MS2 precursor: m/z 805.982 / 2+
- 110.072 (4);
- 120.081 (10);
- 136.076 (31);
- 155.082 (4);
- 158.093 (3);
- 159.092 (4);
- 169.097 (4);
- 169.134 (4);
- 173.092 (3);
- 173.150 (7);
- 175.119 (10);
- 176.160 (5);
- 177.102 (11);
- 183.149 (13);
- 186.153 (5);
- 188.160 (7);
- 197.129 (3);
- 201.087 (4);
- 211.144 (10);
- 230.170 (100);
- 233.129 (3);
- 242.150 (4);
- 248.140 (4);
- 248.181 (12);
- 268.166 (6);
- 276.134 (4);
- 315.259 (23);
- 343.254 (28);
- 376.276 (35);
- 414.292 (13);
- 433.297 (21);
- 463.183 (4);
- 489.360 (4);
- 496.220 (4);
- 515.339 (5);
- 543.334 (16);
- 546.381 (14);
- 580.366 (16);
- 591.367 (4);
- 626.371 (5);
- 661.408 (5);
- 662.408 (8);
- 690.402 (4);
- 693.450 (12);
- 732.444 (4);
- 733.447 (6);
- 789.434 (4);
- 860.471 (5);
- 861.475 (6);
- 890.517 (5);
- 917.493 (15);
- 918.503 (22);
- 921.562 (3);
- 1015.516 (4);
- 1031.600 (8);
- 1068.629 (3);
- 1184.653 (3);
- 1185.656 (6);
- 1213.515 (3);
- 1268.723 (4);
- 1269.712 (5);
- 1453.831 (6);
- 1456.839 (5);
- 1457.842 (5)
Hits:
- (tmt)-IAEFDILFGK(tmt) (0.99)
PTMs: a TMT 6/10/11-plex tag on the N-terminus and a TMT 6/10/11-plex tag on K10; Elemental formula: C72[13C]8H125N13[15N]2O19; Calculated monoisotopic mass: 1609.9485 Da; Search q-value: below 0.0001; Protein match: Protein RecA (recA, Q31RD9); Location: 262-271
Annotated peaks:
- 110.072 (4) (unknown);
- 120.081 (10) (F immonium);
- 136.076 (31) (unknown);
- 155.082 (4) (unknown);
- 158.093 (3) (unknown);
- 159.092 (4) (unknown);
- 169.097 (4) (unknown);
- 169.134 (4) (unknown);
- 173.092 (3) (unknown);
- 173.150 (7) (unknown);
- 175.119 (10) (unknown);
- 176.160 (5) (unknown);
- 177.102 (11) (unknown);
- 183.149 (13) (unknown);
- 186.153 (5) (unknown);
- 188.160 (7) (unknown);
- 197.129 (3) (unknown);
- 201.087 (4) (unknown);
- 211.144 (10) (unknown);
- 230.170 (100) (cleaved tag);
- 233.129 (3) (unknown);
- 242.150 (4) (unknown);
- 248.140 (4) (unknown);
- 248.181 (12) (unknown);
- 268.166 (6) (unknown);
- 276.134 (4) (unknown);
- 315.259 (23) (a1);
- 343.254 (28) (b1);
- 376.276 (35) (y1);
- 414.292 (13) (b2);
- 433.297 (21) (y2);
- 463.183 (4) (internal AEFD);
- 489.360 (4) (unknown);
- 496.220 (4) (unknown);
- 515.339 (5) (a3);
- 543.334 (16) (b3);
- 546.381 (14) (unknown);
- 580.366 (16) (y3);
- 591.367 (4) (unknown);
- 626.371 (5) (unknown);
- 661.408 (5) (unknown);
- 662.408 (8) (a4);
- 690.402 (4) (b4);
- 693.450 (12) (y4);
- 732.444 (4) (unknown);
- 733.447 (6) (unknown);
- 789.434 (4) (unknown);
- 860.471 (5) (unknown);
- 861.475 (6) (unknown);
- 890.517 (5) (unknown);
- 917.493 (15) (unknown);
- 918.503 (22) (unknown);
- 921.562 (3) (y6);
- 1015.516 (4) (unknown);
- 1031.600 (8) (b7);
- 1068.629 (3) (y7);
- 1184.653 (3) (unknown);
- 1185.656 (6) (unknown);
- 1213.515 (3) (unknown);
- 1268.723 (4) (unknown);
- 1269.712 (5) (unknown);
- 1453.831 (6) (unknown);
- 1456.839 (5) (unknown);
- 1457.842 (5) (unknown)
Likely interfering peptide: (tmt)-IGPEYAGPLGVLQSAADGLK(tmt) (3+), giving 489.36: y2, 546.38: y3, 626.37: b4, 661.41: y4, 732.44: y5, 789.43: b5, 860.47: b6, 890.52: y7, 917.49: b7, 1184.65: b10

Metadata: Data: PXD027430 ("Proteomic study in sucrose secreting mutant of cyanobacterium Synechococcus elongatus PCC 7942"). The sample analysed here came from Synechococcus elongatus PCC 7942 = FACHB-805. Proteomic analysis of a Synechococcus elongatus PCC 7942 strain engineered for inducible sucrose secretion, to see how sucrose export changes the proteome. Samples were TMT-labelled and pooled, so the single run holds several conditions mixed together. Digestion enzyme: trypsin. The mass spectrometer used for acquisition was Q Exactive HF.